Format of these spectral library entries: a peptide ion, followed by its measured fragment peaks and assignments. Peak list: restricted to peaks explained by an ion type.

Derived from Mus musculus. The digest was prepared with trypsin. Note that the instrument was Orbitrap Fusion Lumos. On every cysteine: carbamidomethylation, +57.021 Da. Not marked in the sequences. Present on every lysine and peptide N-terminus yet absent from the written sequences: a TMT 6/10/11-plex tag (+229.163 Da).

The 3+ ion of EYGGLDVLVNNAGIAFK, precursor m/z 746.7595
120.081 2 imm F
143.118 2 int(GL-28)
158.093 1 int(NA-28)
171.113 2 int(GL)
185.165 2 int(VL-28)
186.088 4 int(NA)
213.160 2 int(VL)
214.119 3 int(VN)
229.094 5 int(NN)
229.119 2 int(LD)
230.171 20 intact tag
242.150 2 int(AGI)
243.109 2 int(NAG)
286.140 2 int(GLD)
300.131 4 int(NNA)
328.162 1 int(VNN)
331.219 3 a(1)
343.162 1 int(GGLD)
357.153 2 int(NNAG)
359.214 9 b(1)
376.277 25 y(1)
522.277 6 b(2)
523.345 26 y(2)
579.299 5 b(3)
594.382 39 y(3)
636.320 18 b(4)
707.467 6 y(4)
721.410 4 a(5)
749.405 8 b(5)
764.488 18 y(5)
835.525 5 y(6)
864.431 100 b(6)
935.504 3 a(7)
949.568 2 y(7)
963.500 40 b(7)
1046.583 1 y(8)-17
1048.589 3 a(8)
1063.610 3 y(8)
1076.584 19 b(8)
1175.652 4 b(9)
Confidence in the match: 99%

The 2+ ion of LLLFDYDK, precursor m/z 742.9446
120.081 9 imm F
136.076 5 imm Y
199.181 2 int(LL-28)
227.176 3 int(LL)
230.171 100 intact tag
263.103 1 int(FD)
315.260 24 a(1)
343.255 46 b(1)
376.187 1 int(LFD)
376.276 43 y(1)
428.344 7 a(2)
456.339 36 b(2)
491.303 7 y(2)
541.428 4 a(3)
569.423 19 b(3)
654.366 18 y(3)
688.497 3 a(4)
716.491 6 b(4)
769.393 10 y(4)
831.518 16 b(5)
916.461 11 y(5)
966.587 1 a(6)
994.582 1 b(6)
1029.544 8 y(6)
1109.606 5 b(7)
1142.629 6 y(7)
Confidence in the match: 99%

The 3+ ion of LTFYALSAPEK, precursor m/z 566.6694
120.081 27 imm F
136.076 77 imm Y
169.097 4 int(AP)
183.113 11 int(LS-18)
199.108 7 int(PE-28)
201.124 6 int(LS)
227.103 5 int(PE)
230.171 74 intact tag
292.685 4 y(3)-18(2+)
301.690 41 y(3)(2+)
315.260 11 a(1)
343.255 20 b(1)
376.277 82 y(1)
416.308 4 a(2)
426.292 3 b(2)-18
444.303 31 b(2)
487.309 6 y(2)-18
505.320 60 y(2)
563.377 16 a(3)
573.362 9 b(3)-18
591.372 90 b(3)
602.372 100 y(3)
673.410 10 y(4)
726.441 23 a(4)
754.435 99 b(4)
760.443 11 y(5)
797.479 9 a(5)
825.473 73 b(5)
938.556 9 b(6)
1007.578 10 b(7)-18
Confidence in the match: 99%